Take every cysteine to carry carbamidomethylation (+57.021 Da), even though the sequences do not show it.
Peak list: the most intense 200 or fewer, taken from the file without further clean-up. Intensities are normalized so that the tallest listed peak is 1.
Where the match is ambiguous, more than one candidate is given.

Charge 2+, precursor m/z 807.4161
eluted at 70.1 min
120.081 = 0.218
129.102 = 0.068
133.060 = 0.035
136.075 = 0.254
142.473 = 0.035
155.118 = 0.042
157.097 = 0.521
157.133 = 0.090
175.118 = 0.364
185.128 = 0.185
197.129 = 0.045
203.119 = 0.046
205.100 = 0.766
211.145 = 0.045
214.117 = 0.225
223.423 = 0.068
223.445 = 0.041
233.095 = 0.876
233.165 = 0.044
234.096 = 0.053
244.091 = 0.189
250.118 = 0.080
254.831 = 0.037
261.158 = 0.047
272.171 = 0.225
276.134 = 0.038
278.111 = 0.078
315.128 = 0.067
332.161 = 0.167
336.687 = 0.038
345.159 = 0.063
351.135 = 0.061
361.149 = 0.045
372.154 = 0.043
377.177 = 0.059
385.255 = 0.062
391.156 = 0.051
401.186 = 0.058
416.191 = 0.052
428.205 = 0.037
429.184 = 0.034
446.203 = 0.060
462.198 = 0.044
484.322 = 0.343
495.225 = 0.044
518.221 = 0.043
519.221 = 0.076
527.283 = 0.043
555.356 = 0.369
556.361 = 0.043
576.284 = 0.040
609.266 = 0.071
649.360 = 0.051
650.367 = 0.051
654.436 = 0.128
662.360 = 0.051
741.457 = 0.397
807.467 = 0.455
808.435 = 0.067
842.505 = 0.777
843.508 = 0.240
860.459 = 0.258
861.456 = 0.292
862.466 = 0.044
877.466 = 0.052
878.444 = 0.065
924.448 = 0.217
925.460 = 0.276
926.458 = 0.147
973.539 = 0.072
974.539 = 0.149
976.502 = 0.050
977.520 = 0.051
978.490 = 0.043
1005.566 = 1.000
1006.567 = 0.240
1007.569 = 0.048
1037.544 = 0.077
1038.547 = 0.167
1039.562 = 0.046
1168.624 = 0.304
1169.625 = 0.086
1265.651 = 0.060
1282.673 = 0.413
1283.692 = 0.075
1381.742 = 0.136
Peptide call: TMVNYYTSVAPVLR (99%)
Formula: C73H116N18O21S
Monoisotopic mass: 1612.8283 Da
Precursor error: -6.6 ppm
From protein: Polypyrimidine tract-binding protein 1 (Ptbp1, P17225)
Location: 108-121
Termini: one end was not made by the enzyme
Identified fragments:
- y1, 175.12
- y4, 484.32
- y5, 555.36
- y7, 741.46
- y8, 842.51
- y9, 1005.57
- y10, 1168.62
- y11, 1282.67
- y12, 1381.74
- b2, 233.10
- b3, 332.16
- b4, 446.20
- b5, 609.27
- y11-NH3, 1265.65
- a2, 205.10
- int. PV, 197.13
- int. VN, 214.12
- int. NY-CO, 250.12
- int. NY, 278.11
- int. MVN, 345.16
- int. VNY, 377.18
- imm. Y, 136.08
- b2+i, 234.10
- y5+i, 556.36
- y8+i, 843.51
- y9+i, 1006.57
- y9+2i, 1007.57
- y10+i, 1169.63

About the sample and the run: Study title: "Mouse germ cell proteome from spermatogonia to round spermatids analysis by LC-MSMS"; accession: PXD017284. Origin (species): Mus musculus. Recorded for this sample: material: male germ cells; fraction: fraction 5. The proteins had been digested by trypsin. How were the spectra acquired? On Q Exactive HF, using HCD.